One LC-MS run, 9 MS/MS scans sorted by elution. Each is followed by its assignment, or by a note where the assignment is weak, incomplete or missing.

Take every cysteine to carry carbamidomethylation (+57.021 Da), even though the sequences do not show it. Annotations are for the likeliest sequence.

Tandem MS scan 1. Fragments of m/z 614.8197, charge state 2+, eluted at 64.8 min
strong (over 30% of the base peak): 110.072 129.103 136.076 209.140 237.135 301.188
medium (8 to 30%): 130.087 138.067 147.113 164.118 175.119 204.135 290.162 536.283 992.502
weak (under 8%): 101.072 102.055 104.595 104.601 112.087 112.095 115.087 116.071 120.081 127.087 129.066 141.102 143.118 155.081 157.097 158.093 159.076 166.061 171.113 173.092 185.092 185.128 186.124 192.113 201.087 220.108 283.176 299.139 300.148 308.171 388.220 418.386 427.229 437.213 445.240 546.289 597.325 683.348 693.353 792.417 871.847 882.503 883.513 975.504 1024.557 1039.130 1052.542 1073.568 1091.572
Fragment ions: y(1)+ +R 175.119; y(8)+ 992.502; y(9)+ +V 1091.572; y(9)++ 546.289; b(2)+ +HV 237.135; y(1)-NH3+ 158.093; y(9)-H2O+ 1073.568; b(7)-H2O++ 388.220; a(2)+ 209.140; int GK 186.124; imm(Q) 101.072; imm(H) 110.072; imm(R-NH3) 112.087
Likeliest peptide: HVQSGKRCTR
Confidence: 0.90
Runners-up: none
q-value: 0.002
Stretches of unproven order: Q3-T9

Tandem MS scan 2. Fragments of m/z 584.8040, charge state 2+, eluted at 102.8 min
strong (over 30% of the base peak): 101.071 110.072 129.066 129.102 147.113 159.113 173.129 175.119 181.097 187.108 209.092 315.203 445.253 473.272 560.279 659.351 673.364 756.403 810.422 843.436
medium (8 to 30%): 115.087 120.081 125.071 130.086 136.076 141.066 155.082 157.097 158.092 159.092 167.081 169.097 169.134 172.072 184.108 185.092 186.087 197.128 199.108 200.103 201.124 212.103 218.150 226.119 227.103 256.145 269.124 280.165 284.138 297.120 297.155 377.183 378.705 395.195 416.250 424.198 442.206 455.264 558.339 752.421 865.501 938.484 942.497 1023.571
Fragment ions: y(1)+ +K 147.113; y(2)+ +A 218.150; y(3)+ +P 315.203; y(4)+ +T 416.250; y(5)+ +G 473.272; y(6)+ +W 659.351; y(7)+ +P 756.403; y(7)++ 378.705; y(8)+ +S 843.436; y(9)+ +V 942.497; b(2)+ +EP 227.103; y(1)-H2O+ 129.102; y(1)-NH3+ 130.086; y(2)-NH3+ 201.124; y(5)-H2O+ 455.264; b(2)-H2O+ 209.092; b(4)-H2O+ 395.195; a(2)+ 199.108; int PWGT 442.206; imm(W) 159.092
Likeliest peptide: EPVSPWGTPAK
Confidence: 0.99
Runners-up: none
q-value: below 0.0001
Stretches of unproven order: E1-P2
Apparently also in the isolation window: AGANGVDDLQHIDGAAAR [z=3] - b(2)+ 129.066; y(1)+ 175.119; b(3)+ 200.103; y(5)+ 445.253; y(6)+ 560.279; y(7)+ 673.364; y(8)+ 810.422; y(9)+ 938.484

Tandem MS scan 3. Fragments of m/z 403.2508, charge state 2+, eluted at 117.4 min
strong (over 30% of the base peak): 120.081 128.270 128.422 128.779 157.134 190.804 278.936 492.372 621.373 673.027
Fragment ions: y(5)+ 621.373; a(2)+ 157.134
Likeliest peptide: ALGILYR
Confidence: 0.60
Runners-up: none of these (prob. 0.40)

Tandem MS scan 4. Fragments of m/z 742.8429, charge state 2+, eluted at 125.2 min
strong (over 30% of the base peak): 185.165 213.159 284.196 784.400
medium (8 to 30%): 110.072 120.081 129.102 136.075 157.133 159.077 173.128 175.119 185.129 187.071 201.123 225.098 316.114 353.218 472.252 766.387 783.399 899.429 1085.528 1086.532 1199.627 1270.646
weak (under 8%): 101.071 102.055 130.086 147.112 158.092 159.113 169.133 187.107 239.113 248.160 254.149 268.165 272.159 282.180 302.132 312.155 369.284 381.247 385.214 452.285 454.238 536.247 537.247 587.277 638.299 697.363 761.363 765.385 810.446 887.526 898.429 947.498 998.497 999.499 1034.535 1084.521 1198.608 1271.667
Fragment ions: y(1)+ +R 175.119; y(5)+ 761.363; b(2)+ +DA 187.071; b(3)+ +E 316.114; y(1)-NH3+ 158.092; y(5)-CH4SO+ 697.363; y(6)-CH4SO+ 810.446; y(8)-CH4SO+ 1034.535; a(2)+ 159.077; imm(E) 102.055; imm(H) 110.072; imm(Y) 136.075
Likeliest peptide: DAEASHLYM(+15.99)LYR
Confidence: 0.90
Runners-up: none
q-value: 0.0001
Stretches of unproven order: D1-A2, A4-L7, Y8-Y11

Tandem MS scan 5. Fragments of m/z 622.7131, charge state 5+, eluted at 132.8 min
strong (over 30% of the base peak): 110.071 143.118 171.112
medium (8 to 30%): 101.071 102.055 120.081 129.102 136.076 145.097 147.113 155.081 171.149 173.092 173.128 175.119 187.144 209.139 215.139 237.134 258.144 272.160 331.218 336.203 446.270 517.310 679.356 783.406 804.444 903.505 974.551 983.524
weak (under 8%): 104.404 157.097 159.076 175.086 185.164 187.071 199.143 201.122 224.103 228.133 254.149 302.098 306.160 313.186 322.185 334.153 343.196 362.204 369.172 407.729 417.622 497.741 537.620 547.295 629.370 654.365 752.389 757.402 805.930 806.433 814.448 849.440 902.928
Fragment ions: y(1)+ +R 175.119; y(4)+ +ASL 446.270; y(5)+ +A 517.310; y(6)+ +H 654.365; y(7)+ +E 783.406; y(9)+ +SI 983.524; y(14)++ 752.389; y(17)++ +GED 902.928; b(2)+ +VV 199.143; b(3)+ +H 336.203; y(10)-H2O++ 547.295; a(2)+ 171.149; int GLG 228.133; int ASL-H2O 254.149; int SIG 258.144; int ASL 272.160; int GED 302.098; int AASL 343.196; imm(Q) 101.071; imm(E) 102.055; imm(H) 110.071; imm(F) 120.081
Likeliest peptide: VVHVFTHDSIGLGEDGPTHQSIEHAASLR
Confidence: 0.90
Runners-up: none
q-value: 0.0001
Stretches of unproven order: V4-L12, G13-D15, G16-Q20, S21-I22, A26-L28

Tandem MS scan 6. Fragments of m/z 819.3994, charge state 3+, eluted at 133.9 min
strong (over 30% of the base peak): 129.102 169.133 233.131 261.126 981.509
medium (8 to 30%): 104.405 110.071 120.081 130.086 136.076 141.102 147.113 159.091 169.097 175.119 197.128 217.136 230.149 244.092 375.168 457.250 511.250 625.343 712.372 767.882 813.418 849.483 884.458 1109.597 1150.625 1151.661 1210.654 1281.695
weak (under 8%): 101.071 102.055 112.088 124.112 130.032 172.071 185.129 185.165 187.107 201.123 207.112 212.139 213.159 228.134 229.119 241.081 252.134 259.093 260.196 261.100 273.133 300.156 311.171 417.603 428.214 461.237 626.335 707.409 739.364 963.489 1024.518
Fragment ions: y(1)+ +R 175.119; y(5)+ 457.250; y(7)+ +PA 625.343; y(8)+ +S 712.372; y(9)+ +T 813.418; y(10)+ +A 884.458; y(11)+ +P 981.509; y(12)+ +K 1109.597; y(13)+ +T 1210.654; y(14)+ +A 1281.695; b(2)+ +M(+15.99)L 261.126; b(3)+ +N 375.168; y(11)-H2O+ 963.489; b(2)-CH4SO+ 197.128; b(3)-CH4SO+ 311.171; a(2)+ 233.131; int PA-CO 141.102; int PA 169.097; int IA 185.129; int TK-H2O 212.139; int LN 228.134; int TK 230.149; int EE-H2O 241.081; int EN 244.092; int EE 259.093; int ENIA 428.214; imm(E) 102.055; imm(R-NH3) 112.088; imm(W) 159.091
Likeliest peptide: M(+15.99)LNWEEENIATKPATSPAPAGGR
Confidence: 0.99
Runners-up: none
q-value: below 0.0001
Stretches of unproven order: M1-L2, W4-I9, P17-A18, P19-G22

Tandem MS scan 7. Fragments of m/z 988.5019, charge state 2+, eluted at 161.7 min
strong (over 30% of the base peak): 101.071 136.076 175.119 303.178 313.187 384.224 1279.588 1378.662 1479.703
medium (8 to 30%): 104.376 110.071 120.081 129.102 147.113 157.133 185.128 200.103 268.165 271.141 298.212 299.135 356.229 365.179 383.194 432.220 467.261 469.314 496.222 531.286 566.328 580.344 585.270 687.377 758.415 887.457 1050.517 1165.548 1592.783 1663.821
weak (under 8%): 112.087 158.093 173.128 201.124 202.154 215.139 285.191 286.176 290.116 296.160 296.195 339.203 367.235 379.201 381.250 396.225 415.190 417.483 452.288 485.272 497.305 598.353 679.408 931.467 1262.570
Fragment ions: y(1)+ +R 175.119; y(2)+ +Q 303.178; y(3)+ +E 432.220; y(4)+ +V 531.286; y(6)+ +GV 687.377; y(7)+ +A 758.415; y(8)+ +E 887.457; y(9)+ +Y 1050.517; y(10)+ +D 1165.548; y(11)+ +N 1279.588; y(12)+ +V 1378.662; y(13)+ +T 1479.703; y(14)+ +L 1592.783; y(15)+ +A 1663.821; b(2)+ +LA 185.128; b(3)+ +Q 313.187; b(4)+ +A 384.224; b(5)+ +L 497.305; b(6)+ +T 598.353; y(1)-NH3+ 158.093; y(3)-NH3+ 415.190; y(11)-NH3+ 1262.570; b(3)-NH3+ 296.160; b(6)-H2O+ 580.344; b(7)-H2O+ 679.408; a(2)+ 157.133; a(3)+ 285.191; a(4)+ 356.229; a(5)+ 469.314; int TV-CO 173.128; int AQ 200.103; int TV 201.124; int LT 215.139; int ALT-H2O 268.165; int AQA 271.141; int ALT 286.176; imm(Q) 101.071; imm(R-NH3) 112.087; imm(Y) 136.076
Likeliest peptide: LAQALTVNDYEAGVVEQR
Confidence: 0.90
Runners-up: none
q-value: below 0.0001
Stretches of unproven order: L1-A2, G13-V14

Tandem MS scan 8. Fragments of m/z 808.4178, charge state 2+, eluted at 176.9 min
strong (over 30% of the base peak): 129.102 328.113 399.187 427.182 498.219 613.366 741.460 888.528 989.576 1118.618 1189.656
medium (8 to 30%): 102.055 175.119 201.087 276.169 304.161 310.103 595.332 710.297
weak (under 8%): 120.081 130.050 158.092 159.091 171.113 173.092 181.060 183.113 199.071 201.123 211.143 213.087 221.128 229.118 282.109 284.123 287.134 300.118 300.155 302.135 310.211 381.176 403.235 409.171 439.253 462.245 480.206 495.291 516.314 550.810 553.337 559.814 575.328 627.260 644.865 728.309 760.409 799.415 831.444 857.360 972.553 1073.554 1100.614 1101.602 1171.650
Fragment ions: y(1)+ +R 175.119; y(2)+ +E 304.161; y(4)+ +LV 516.314; y(5)+ +P 613.366; y(6)+ +K 741.460; y(7)+ +F 888.528; y(8)+ +T 989.576; y(8)++ 495.291; y(9)+ +E 1118.618; y(9)++ 559.814; y(10)+ +A 1189.656; y(10)++ 595.332; y(11)++ +V 644.865; b(2)+ +(-17.03)-QS 199.071; b(3)+ +E 328.113; b(4)+ +V 427.182; b(5)+ +A 498.219; b(6)+ +E 627.260; b(7)+ +T 728.309; y(1)-NH3+ 158.092; y(2)-NH3+ 287.134; y(8)-NH3+ 972.553; y(9)-H2O+ 1100.614; y(9)-NH3+ 1101.602; y(9)-H2O++ 550.810; y(10)-H2O+ 1171.650; b(2)-H2O+ 181.060; b(3)-H2O+ 310.103; b(4)-H2O+ 409.171; b(5)-H2O+ 480.206; b(7)-H2O+ 710.297; b(8)-H2O+ 857.360; a(3)+ 300.118; a(4)+ 399.187; parent-H2O++ 799.415; int VA 171.113; int AE-CO 173.092; int AE 201.087; int EV-CO 201.123; int PL 211.143; int EV 229.118; int FK 276.169; int AET-H2O 284.123; int EVA 300.155; int AET 302.135; int PLV 310.211; int PLVE 439.253; imm(E) 102.055; imm(F) 120.081
Likeliest peptide: (-17.03)-QSEVAETFKPLVER
Confidence: 0.99
Runners-up: none
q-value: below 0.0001
Stretches of unproven order: Q1-S2, L11-V12

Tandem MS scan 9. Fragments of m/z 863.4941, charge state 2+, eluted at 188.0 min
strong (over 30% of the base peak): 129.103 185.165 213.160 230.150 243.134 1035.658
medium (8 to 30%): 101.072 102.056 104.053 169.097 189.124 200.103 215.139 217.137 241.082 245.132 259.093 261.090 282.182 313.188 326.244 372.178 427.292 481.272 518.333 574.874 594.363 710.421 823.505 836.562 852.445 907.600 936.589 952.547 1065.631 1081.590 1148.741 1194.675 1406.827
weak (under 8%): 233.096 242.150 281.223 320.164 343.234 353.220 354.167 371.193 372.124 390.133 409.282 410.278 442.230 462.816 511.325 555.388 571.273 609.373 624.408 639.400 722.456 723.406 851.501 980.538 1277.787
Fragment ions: y(2)+ +LG 189.124; y(3)+ +M 320.164; b(2)+ +VL 213.160; b(3)+ +I 326.244; b(4)+ +T 427.292; b(5)+ +K 555.388; b(8)+ +PAI 836.562; b(9)+ +A 907.600; b(10)+ +Q 1035.658; b(10)++ 518.333; b(11)+ +L 1148.741; b(11)++ 574.874; b(12)+ +E 1277.787; b(12)++ 639.400; b(13)+ +E 1406.827; b(4)-H2O+ 409.282; a(2)+ 185.165; int PA 169.097; int AQ 200.103; int IT 215.139; int ML-CO 217.137; int TK 230.150; int EM-CO 233.096; int EE-H2O 241.082; int QL 242.150; int LE 243.134; int ML 245.132; int EE 259.093; int EM 261.090; int PAI 282.182; int IAQ 313.188; int ITK 343.234; int PAIA 353.220; int LEE-H2O 354.167; int QLE 371.193; int EEM-H2O 372.124; int LEE 372.178; int EEM 390.133; int KPAI 410.278; int AQLE 442.230; int PAIAQL 594.363; imm(Q) 101.072; imm(E) 102.056; imm(M) 104.053
Likeliest peptide: VLITKPAIAQLEEMLG
Confidence: 0.99
Runners-up: none
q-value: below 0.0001
Stretches of unproven order: V1-L2, P6-I8, L15-G16

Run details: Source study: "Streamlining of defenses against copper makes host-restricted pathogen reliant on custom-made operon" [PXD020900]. Taxon: Bordetella bronchiseptica. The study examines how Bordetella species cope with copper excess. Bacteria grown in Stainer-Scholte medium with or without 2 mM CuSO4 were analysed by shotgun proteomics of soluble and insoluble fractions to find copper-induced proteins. Sample details: material: cells; medium: Stainer-Scholte medium. enzyme=trypsin. Spectra were acquired on Q Exactive.